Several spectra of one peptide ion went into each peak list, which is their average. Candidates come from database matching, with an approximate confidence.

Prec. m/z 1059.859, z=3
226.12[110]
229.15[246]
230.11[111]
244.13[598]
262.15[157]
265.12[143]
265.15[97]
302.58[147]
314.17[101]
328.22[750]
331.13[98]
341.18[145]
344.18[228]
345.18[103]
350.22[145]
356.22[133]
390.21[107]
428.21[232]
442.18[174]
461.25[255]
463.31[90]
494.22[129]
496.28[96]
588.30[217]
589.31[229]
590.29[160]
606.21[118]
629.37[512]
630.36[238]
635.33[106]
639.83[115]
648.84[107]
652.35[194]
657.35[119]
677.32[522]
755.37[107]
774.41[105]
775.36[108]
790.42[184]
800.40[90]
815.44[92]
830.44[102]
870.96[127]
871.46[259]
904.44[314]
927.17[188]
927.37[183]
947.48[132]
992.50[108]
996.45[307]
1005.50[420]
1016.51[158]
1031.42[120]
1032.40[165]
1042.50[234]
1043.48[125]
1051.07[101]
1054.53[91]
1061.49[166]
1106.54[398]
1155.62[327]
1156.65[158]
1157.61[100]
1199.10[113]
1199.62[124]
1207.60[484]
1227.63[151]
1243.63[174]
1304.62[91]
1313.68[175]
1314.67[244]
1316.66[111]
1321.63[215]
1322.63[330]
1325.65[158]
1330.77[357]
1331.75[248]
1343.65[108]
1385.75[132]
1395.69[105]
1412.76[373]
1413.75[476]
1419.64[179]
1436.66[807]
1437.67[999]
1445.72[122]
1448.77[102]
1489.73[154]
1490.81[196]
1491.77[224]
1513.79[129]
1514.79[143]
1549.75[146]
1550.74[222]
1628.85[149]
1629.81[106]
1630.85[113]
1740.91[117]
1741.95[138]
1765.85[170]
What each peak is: 262.15 (y2) | 390.21 (y3) | 461.25 (y4) | 590.29 (y5) | 677.32 (y6) | 790.42 (y7) | 904.44 (y8) | 1005.50 (y9) | 1106.54 (y10) | 1207.60 (y11) | 1322.63 (y12) | 1436.66 (y13) | 1549.75 (y14) | 775.36 (y14++) | 1445.72 (y27++) | 345.18 (b4) | 657.35 (b7) | 1243.63 (b12) | 1314.67 (b13) | 1413.75 (b14) | 1514.79 (b15) | 1628.85 (b16) | 1741.95 (b17) | 871.46 (b17++) | 1304.62 (y12-H2O) | 1419.64 (y13-NH3) | 1316.66 (y24-NH3++) | 755.37 (b8-NH3) | 648.84 (b13-H2O++) | 1395.69 (b14-H2O) | 629.37 (a7) | 1385.75 (a14) | 331.13 (int. NN[Deamidated]T) | 428.21 (int. AIQN[Deamidated]) | 630.36 (a7 isotope) | 1437.67 (y13 isotope) | 1550.74 (y14 isotope)
Potential peptides:
- SSLGAIQN[Deamidated]RLDSAVTNLNN[Deamidated]TTTNLSEAQSR (35%)
- SSLGAIQNRLDSAVTN[Deamidated]LNN[Deamidated]TTTNLSEAQSR (20%)
- SSLGAIQN[Deamidated]RLDSAVTNLN[Deamidated]NTTTNLSEAQSR (20%)
- SSLGAIQNRLDSAVTN[Deamidated]LN[Deamidated]NTTTNLSEAQSR (10%)
- other (15%)

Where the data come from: The sample was taken from Escherichia coli. The data were collected using HCD fragmentation.